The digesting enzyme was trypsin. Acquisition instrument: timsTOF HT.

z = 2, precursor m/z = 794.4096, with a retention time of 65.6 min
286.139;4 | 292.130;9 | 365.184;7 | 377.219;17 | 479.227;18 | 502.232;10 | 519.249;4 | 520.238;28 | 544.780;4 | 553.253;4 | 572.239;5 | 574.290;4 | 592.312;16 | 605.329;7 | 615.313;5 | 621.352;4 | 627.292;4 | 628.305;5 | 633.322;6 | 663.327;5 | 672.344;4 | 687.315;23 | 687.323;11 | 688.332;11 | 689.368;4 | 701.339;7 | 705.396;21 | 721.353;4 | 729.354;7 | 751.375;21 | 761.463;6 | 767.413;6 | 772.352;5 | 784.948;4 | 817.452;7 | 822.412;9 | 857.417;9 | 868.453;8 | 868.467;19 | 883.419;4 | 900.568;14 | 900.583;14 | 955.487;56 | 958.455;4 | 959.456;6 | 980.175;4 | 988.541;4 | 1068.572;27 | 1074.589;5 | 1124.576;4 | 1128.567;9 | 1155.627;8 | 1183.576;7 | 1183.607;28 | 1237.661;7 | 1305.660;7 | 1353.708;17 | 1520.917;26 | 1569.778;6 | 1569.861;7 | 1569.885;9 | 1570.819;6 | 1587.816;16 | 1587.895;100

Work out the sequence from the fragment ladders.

The neutral mass calculated from the precursor m/z 794.4096 and charge 2+ is 1586.805 Da.

Starting from water plus a proton (19.018), the y series reads from the C-terminus:
y 365.184: +346.166 = unidentified residues
y 479.227: +114.043 = N
y 592.312: +113.085 = L/I
y 705.396: +113.084 = L/I
y 868.453: +163.057 = Y
y 955.487: +87.034 = S
y 1068.572: +113.085 = L/I
y 1183.607: +115.035 = D
y 1353.708: +170.101 = perhaps A + V, or G + L/I (order unknown)
What is left from the last y ion to MH+: 234.10 = perhaps A + Y, or F + S, or H + P (order unknown)

The b ladder begins at 1.007 (a proton) and is read from the N-terminus:
b 292.130: +291.123 = perhaps Q + Y (order unknown)
b 520.238: +228.108 = perhaps D + L/I, or E + V, or M + P (order unknown)
b 633.322: +113.084 = L/I
b 883.419: +250.097 = perhaps S + Y (order unknown)

b 292.130 plus y 1353.708 differs from the neutral mass plus two protons by 57.02 = G
b 292.130 plus y 1183.607 differs from the neutral mass plus two protons by 113.08 = L/I

These singly charged ions give only part of the sequence: {234.10}GLDLSYLLN{346.166}. L = Leu or Ile.

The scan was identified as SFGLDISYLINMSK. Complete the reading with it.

234.10 = SF (calculated 234.100)
346.166 = MSK (calculated 346.167)
The whole peptide comes to 1586.801 Da, against 1586.805 measured.

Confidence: 99%
Explained peaks:
ion	m/z
GLD internal	286.139
b3	292.130
y3	365.184
y4	479.227
b5-18	502.232
b5	520.238
y5	592.312
a6	605.329
b6-18	615.313
b6	633.322
y6	705.396
y7	868.453
b8	883.419
y8	955.487
y9	1068.572
y10	1183.607
y12	1353.708